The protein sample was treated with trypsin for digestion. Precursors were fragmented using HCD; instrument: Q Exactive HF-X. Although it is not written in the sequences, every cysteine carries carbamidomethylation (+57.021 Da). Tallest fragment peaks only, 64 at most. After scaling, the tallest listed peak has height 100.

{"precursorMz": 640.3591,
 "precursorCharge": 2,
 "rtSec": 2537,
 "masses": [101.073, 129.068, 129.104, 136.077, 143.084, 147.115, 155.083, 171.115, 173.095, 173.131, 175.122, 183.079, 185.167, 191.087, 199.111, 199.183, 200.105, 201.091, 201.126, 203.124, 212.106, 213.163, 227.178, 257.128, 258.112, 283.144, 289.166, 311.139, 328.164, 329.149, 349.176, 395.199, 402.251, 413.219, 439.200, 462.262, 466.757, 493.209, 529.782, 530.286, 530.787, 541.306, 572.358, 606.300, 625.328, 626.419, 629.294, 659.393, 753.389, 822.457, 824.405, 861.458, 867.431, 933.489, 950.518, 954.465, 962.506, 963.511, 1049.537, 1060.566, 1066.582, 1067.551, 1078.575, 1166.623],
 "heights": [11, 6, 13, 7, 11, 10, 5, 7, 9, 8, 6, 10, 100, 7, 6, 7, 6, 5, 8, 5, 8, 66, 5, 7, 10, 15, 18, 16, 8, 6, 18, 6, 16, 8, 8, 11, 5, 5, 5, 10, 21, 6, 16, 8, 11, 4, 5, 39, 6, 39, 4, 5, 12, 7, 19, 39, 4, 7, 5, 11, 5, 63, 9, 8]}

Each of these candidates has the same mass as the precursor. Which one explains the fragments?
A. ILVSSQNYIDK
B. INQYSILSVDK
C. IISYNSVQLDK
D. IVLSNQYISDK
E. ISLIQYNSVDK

Answer: D
Ion types: b and y; matched: 5 for A, 3 for B, 3 for C, 10 for D and 3 for E.

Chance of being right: 99%
Fragment assignments:
- 101.07: Imm-Q
- 129.10: y1-H2O
- 136.08: Imm-Y
- 147.12: y1
- 173.13: LS-CO internal
- 185.17: a2
- 201.13: LS internal
- 213.16: b2
- 349.18: y3
- 462.26: y4
- 493.21: SNQY internal
- 625.33: y5
- 753.39: y6
- 867.43: y7
- 954.47: y8
- 1049.54: y9-H2O
- 1067.55: y9
- 1166.62: y10
Likely also present: EAGAQYSGILGGR [z=2] - y1 175.12, b2 201.09, b3 258.11, y3 289.17, b4 329.15, y4 402.25, y6 572.36, y7 659.39, y8 822.46, y9 950.52, y11 1078.58